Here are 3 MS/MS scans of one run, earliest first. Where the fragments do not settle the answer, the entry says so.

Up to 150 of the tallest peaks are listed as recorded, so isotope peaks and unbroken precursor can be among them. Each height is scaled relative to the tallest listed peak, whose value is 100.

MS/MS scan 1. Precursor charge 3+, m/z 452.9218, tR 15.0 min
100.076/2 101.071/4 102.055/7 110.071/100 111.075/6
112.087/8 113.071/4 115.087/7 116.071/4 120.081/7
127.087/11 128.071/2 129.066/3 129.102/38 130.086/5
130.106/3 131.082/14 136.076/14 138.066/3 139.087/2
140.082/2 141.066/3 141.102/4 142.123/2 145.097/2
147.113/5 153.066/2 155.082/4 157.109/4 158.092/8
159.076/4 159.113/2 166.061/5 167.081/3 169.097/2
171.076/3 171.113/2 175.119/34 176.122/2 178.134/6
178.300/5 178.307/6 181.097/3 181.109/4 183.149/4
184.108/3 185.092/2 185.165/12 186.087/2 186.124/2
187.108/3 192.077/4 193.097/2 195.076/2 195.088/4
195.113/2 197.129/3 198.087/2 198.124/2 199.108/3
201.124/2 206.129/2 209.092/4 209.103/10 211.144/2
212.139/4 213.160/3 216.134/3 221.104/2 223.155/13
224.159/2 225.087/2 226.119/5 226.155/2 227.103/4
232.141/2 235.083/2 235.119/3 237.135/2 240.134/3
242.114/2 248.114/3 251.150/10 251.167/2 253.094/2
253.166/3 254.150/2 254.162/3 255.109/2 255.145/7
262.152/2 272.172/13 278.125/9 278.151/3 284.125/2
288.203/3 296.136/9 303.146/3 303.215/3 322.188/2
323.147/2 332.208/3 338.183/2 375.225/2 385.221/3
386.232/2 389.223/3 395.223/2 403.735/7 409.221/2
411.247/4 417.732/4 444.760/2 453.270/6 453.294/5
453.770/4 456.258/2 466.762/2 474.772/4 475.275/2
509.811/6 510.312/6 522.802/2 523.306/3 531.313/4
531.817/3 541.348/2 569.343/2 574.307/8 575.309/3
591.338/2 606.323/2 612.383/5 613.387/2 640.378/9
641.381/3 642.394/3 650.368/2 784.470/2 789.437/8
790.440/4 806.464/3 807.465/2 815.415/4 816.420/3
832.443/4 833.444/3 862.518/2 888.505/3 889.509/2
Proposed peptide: unassigned

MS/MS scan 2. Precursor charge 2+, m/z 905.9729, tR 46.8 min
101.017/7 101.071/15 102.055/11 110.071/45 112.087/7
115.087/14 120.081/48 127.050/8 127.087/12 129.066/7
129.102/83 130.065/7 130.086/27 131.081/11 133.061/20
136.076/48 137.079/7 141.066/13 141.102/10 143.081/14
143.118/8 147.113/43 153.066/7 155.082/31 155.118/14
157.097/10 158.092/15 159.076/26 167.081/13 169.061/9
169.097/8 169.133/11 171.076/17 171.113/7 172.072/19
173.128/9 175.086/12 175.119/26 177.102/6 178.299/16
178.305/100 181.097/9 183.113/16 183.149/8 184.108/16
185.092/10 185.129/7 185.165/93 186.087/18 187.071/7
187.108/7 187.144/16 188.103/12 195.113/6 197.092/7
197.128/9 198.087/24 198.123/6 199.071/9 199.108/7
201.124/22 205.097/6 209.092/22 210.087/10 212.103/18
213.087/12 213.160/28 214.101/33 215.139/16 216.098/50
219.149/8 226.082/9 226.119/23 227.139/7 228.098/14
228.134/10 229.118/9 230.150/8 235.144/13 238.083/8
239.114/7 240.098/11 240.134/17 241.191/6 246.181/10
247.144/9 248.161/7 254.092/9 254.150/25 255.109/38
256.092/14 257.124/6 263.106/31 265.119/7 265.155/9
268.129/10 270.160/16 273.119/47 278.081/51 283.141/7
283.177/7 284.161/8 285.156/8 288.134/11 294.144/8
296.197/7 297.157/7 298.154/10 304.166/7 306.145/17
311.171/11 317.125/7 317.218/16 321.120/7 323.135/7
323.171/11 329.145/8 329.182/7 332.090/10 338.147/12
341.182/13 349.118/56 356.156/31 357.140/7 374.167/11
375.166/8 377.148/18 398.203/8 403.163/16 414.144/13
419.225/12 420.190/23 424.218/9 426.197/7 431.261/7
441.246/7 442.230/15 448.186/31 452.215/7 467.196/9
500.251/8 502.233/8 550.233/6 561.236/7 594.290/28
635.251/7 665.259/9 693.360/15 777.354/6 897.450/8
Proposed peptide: LVTGNTLNTGFVM[+31.9898]NAVK
Posterior probability: 0.40
Other candidates: another sequence or form (prob. 0.60)
Identified fragments: 147.113 (y1) | 246.181 (y2) | 317.218 (y3) | 431.261 (y4) | 594.290 (y5) | 693.360 (y6) | 897.450 (y8) | 213.160 (b2) | 129.102 (y1-H2O) | 130.086 (y1-NH3) | 296.197 (b3-H2O) | 185.165 (a2) | 120.081 (F immonium)

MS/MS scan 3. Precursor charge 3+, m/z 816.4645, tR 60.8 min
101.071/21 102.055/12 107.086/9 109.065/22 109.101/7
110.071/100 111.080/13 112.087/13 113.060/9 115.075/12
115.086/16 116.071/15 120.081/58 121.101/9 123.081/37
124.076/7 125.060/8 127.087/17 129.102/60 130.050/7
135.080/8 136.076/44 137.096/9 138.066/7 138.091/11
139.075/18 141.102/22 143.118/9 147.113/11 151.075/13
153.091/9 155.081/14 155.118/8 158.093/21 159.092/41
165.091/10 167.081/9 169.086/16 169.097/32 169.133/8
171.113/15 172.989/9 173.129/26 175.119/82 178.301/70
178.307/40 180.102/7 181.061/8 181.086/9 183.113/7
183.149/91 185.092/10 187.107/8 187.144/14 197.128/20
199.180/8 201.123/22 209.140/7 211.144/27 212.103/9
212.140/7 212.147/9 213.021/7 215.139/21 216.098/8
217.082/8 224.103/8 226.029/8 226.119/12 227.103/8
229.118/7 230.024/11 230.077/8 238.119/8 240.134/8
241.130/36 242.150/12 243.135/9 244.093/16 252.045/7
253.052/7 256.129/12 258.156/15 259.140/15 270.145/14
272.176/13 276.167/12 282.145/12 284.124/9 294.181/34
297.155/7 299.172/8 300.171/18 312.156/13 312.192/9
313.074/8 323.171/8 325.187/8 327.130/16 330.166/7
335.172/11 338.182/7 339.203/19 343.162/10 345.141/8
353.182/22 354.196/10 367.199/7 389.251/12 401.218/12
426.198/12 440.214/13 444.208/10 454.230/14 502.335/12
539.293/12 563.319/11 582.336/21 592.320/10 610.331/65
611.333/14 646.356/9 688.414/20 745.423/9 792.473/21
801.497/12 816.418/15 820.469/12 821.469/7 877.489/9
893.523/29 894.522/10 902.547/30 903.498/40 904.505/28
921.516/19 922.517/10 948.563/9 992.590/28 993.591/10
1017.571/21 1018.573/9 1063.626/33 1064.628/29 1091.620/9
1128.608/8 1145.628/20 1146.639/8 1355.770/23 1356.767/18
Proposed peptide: TRPPSAPLTVAPIQDTLWILTR at M+1
Posterior probability: 0.99
Formula: C112H184N30O31; Bonds covered: 16 of 21
Identified fragments: 175.119 (y1) | 276.167 (y2) | 389.251 (y3) | 502.335 (y4) | 688.414 (y5) | 801.497 (y6) | 902.547 (y7) | 1017.571 (y8) | 1145.628 (y9) | 1355.770 (y11) | 258.156 (b2) | 539.293 (b5) | 610.331 (b6) | 354.196 (b7^2) | 820.469 (b8) | 921.516 (b9) | 1091.620 (b11) | 158.093 (y1-NH3) | 259.140 (y2-NH3) | 1128.608 (y9-NH3) | 241.130 (b2-NH3) | 338.182 (b3-NH3) | 592.320 (b6-H2O) | 297.155 (b6-NH3^2) | 903.498 (b9-H2O) | 582.336 (a6) | 792.473 (a8) | 893.523 (a9) | 1063.626 (a11) | 238.119 (internal PSA-H2O) | 256.129 (internal PSA) | 282.145 (internal PPS) | 294.181 (internal PLT-H2O) | 312.156 (internal DTL-H2O) | 312.192 (internal PLT) | 327.130 (internal QDT-H2O) | 330.166 (internal DTL) | 339.203 (internal PIQ) | 345.141 (internal QDT) | 353.182 (internal PPSA) | 401.218 (internal TLW) | 454.230 (internal PIQD) | 563.319 (internal PPSAPL) | 101.071 (Q immonium) | 112.087 (R-NH3 immonium) | 159.092 (W immonium) | 611.333 (b6 M+1) | 821.469 (b8 M+1) | 894.522 (a9 M+1) | 904.505 (b9-H2O M+1) | 922.517 (b9 M+1) | 1018.573 (y8 M+1) | 1064.628 (a11 M+1) | 1146.639 (y9 M+1) | 1356.767 (y11 M+1)

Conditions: The sample derives from Scylla paramamosain. Protease used: trypsin. Instrument used: Orbitrap Fusion Lumos. Fragmentation used: HCD.